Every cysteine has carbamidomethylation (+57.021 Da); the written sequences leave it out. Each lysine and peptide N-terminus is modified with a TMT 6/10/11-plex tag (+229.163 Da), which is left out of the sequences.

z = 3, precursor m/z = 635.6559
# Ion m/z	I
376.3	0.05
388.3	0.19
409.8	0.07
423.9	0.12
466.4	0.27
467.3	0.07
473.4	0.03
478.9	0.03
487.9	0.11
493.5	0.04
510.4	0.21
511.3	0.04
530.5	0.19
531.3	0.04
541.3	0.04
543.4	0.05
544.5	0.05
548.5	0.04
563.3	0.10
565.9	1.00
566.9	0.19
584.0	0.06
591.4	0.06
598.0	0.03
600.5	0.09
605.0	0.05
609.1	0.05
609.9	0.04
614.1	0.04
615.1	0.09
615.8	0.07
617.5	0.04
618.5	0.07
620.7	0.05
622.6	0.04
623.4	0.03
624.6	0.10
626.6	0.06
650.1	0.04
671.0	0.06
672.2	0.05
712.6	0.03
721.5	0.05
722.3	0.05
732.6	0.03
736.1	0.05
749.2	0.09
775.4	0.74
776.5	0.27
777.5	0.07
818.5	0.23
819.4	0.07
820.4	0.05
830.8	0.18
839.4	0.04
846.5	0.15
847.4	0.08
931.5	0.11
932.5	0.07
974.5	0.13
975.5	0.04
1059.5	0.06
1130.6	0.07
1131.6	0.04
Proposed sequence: CEWLIQAPDPYQR
ID confidence: almost certain, 99%
Modified residues: only the fixed ones
Mass error: +0.3 ppm
Share of listed intensity explained: 60%
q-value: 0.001
From protein: Neuropilin-1 (NRP1, O14786)
Protein positions: 54-66
Species: Homo sapiens
Precursor neutral mass: 1903.946 Da
Residues whose order the peaks leave open: C1-L4, P8-D9, P10-R13
What each peak is: 565.9 (b(7) 2+); 775.4 (y(6)); 776.5 (y(6) 13C); 466.4 (b(5) 2+ or y(3)); 818.5 (b(4)); 530.5 (b(6) 2+); 388.3 (y(6) 2+); 846.5 (y(7)); 974.5 (y(8)); 423.9 (y(7) 2+); 931.5 (b(5)); 487.9 (y(8) 2+); 563.3 (y(4)); 847.4 (y(7) 13C); 1130.6 (b(7)); 819.4 (b(4) 13C); 932.5 (b(5) 13C); 1059.5 (b(6)); 975.5 (y(8) 13C); 1131.6 (b(7) 13C)

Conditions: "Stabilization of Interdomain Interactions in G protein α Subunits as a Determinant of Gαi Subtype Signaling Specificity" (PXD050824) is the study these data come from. The biological material was derived from Homo sapiens. The protease used was trypsin. MS instrument: Orbitrap Fusion | fragmentation: CID. Low-resolution MS/MS; allow 0.5 m/z on fragment masses.